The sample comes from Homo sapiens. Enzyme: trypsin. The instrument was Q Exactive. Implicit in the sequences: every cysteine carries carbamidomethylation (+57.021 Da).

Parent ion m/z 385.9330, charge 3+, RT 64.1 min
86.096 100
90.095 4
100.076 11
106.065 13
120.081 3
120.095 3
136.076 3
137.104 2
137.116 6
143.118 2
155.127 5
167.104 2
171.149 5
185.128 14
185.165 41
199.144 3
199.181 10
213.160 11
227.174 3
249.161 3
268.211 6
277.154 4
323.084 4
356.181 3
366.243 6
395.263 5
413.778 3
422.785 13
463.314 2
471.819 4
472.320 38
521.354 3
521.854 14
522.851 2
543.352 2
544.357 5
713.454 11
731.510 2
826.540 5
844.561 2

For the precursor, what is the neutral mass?
Using (m/z − 1.00728) × 3, the mass is 1154.777 Da.

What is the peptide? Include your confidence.
LVVLGIR(+10)PIR(+10) - 0.99

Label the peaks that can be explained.
86.10: imm. L/I, 171.15: VV-CO internal, 185.13: y1, 185.17: a2, 199.14: VV internal, 213.16: b2, 366.24: y6 2+, 395.26: y3, 422.79: y7 2+, 472.32: y8 2+, 521.85: y9 2+, 844.56: y7

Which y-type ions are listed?
y1, y3, y6, y7, y8 and y9.

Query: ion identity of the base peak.
m/z 86.096, ion imm. L/I, the immonium ion of leucine or isoleucine.

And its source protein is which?
Regulator of nonsense transcripts 1 (UPF1, Q92900), residues 699 to 708.

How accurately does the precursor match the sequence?
Theoretical m/z = 385.9328, thus error = +0.5 ppm.